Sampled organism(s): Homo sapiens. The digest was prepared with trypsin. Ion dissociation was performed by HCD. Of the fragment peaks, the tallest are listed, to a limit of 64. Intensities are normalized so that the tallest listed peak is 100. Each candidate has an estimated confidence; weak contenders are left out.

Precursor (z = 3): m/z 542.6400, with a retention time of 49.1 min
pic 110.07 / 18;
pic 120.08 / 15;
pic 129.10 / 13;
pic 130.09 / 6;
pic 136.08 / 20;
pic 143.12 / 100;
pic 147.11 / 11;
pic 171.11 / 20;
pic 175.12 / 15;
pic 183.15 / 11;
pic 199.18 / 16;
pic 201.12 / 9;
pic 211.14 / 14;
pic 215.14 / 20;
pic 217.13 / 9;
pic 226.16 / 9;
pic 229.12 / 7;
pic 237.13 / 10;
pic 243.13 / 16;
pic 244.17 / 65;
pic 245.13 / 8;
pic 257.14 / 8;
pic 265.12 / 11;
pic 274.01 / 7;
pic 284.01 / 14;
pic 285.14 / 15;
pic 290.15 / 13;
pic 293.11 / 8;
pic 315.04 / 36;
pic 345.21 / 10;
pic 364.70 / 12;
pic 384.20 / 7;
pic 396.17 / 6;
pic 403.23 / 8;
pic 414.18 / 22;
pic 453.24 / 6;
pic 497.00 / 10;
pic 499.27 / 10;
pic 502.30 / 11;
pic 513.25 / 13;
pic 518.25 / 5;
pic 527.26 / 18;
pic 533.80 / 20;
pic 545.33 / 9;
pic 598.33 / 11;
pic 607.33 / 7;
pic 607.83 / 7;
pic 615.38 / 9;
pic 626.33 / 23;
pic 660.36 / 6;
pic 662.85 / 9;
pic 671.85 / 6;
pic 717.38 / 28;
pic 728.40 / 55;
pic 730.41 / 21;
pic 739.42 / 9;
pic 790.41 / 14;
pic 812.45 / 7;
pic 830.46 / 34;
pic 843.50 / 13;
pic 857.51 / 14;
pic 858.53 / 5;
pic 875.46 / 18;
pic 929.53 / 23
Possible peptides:
* GIIEFHVIGN[Deamidated]SLTPK - 90%
Modified residues: deamidation on N10; Elemental formula: C75H120N18O22; Theoretical neutral mass: 1624.8825 Da; Matched intensity: 63%; Backbone bonds with an ion: 12 of 14; Protein: Histone acetyltransferase KAT2A (KAT2A, Q92830); Position in protein: 497-511; Taxon: Homo sapiens; Measured neutral mass: 1624.898 Da; Order not fixed by the main ion series: G1-I2, S11-L12
Identified fragments:
147.11,y1
244.17,y2
345.21,y3
545.33,y5
660.36,y6
717.38,y7
830.46,y8
929.53,y9
533.80,y10²⁺
607.33,y11²⁺
671.85,y12²⁺
728.40,y13²⁺
171.11,b2
129.10,y1-H2O
130.09,y1-NH3
226.16,y2-H2O
812.45,y8-H2O
598.33,y11-H2O²⁺
662.85,y12-H2O²⁺
143.12,a2
201.12,int(SL)
215.14,int(LT)
237.13,int(HV)
243.13,int(IE)
257.14,int(FH-CO)
285.14,int(FH)
384.20,int(FHV)
396.17,int(EFH-H2O)
414.18,int(EFH)
513.25,int(EFHV)
527.26,int(IEFH)
110.07,imm H
120.08,imm F
607.83,y11²⁺ iso1